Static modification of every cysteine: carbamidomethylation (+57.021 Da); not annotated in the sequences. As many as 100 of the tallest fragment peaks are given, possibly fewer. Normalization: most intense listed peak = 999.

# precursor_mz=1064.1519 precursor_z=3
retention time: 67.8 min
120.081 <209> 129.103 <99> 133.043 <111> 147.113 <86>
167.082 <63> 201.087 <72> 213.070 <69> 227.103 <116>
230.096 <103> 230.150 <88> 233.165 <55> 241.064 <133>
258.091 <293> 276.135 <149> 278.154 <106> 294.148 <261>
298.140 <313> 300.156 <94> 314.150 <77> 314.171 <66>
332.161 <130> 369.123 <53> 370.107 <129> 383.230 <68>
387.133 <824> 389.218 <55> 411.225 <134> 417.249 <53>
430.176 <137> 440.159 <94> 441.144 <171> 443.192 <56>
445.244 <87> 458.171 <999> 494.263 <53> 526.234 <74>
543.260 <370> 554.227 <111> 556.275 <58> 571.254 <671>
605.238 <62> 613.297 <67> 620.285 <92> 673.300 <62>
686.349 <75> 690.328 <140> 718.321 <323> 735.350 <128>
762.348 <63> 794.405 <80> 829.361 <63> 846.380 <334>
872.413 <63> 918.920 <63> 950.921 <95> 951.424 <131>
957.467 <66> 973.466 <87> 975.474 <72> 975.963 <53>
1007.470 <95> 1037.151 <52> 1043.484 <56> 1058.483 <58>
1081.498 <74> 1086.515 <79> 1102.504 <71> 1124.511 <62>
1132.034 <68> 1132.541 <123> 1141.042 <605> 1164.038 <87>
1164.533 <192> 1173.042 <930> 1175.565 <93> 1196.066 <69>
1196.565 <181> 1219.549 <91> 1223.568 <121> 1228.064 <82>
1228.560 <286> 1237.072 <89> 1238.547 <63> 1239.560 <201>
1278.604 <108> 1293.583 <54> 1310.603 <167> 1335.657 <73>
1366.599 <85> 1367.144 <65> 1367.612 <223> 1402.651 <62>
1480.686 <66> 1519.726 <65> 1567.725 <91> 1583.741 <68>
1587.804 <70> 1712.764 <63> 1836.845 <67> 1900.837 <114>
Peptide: CPEALM(+15.99)QPSFLGMESSGLHETTYNSIM(+15.99)K (medium); alternatively CPEAM(+15.99)LQPSFLGMESSGLHETTYNSIM(+15.99)K (very low)
Observed mass: 3189.434 Da
What each peak is (top candidate): 120.081 = imm(F), 129.103 = y1-H2O+, 133.043 = a1+, 147.113 = y1+, 201.087 = int. EA, 227.103 = int. PE, 230.096 = a2+, 230.150 = y2-CH4SO+, 258.091 = b2+, 276.135 = y2-H2O+, 294.148 = y2+, 298.140 = int. PEA, 314.150 = int. PSF-H2O, 314.171 = int. EAL, 332.161 = int. PSF, 369.123 = b3-H2O+, 387.133 = b3+, 389.218 = y3-H2O+, 411.225 = int. PEAL, 430.176 = a4+, 440.159 = b4-H2O+, 445.244 = int. PSFL, 458.171 = b4+, 494.263 = y4+, 543.260 = a5+, 571.254 = b5+, 620.285 = y10++, 872.413 = y7+, 918.920 = y17-CH4SO++, 950.921 = y17++, 951.424 = y17++ 13C, 973.466 = y8+, 975.474 = y18-CH4SO++, 1007.470 = y18++, 1058.483 = p-NH3+++, 1102.504 = y9+, 1124.511 = y20++, 1141.042 = y21-CH4SO++, 1164.038 = y21-H2O++, 1164.533 = y21-NH3++, 1173.042 = y21++, 1175.565 = y10-CH4SO+, 1228.064 = y22-H2O++, 1228.560 = y22-NH3++, 1237.072 = y22++, 1239.560 = y10+, 1310.603 = y23++, 1367.144 = y24++, 1402.651 = y25++, 1583.741 = y14+, 1712.764 = y15+, 1836.845 = y17-CH4SO+, 1900.837 = y17+

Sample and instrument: The protein sample was treated with trypsin for digestion. Instrument of acquisition: Q Exactive HF.